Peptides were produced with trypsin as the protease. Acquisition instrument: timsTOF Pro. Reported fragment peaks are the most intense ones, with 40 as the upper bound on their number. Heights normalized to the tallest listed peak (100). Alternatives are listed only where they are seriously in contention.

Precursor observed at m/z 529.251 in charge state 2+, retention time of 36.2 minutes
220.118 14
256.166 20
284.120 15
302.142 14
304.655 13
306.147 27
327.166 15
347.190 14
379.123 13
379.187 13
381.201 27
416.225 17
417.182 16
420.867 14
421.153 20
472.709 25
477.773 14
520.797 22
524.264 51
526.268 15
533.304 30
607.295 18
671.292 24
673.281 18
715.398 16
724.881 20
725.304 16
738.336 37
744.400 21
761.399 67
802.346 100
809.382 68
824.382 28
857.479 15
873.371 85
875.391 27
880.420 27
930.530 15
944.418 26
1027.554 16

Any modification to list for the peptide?
Yes, report oxidation on M5.

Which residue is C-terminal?
Arginine, i.e. R.

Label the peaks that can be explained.
256.166 (b3); 421.153 (AAMM(ox) internal); 472.709 (y8^2); 524.264 (y4); 671.292 (y5); 738.336 (y6-64); 802.346 (y6); 809.382 (y7-64); 873.371 (y7); 880.420 (y8-64); 944.418 (y8)

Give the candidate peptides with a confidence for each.
LAAMM(ox)MFAR, 95%

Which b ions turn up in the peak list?
b3.

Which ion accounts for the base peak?
m/z 802.346: y6, the last 6 residues (MMMFAR), charge 1+.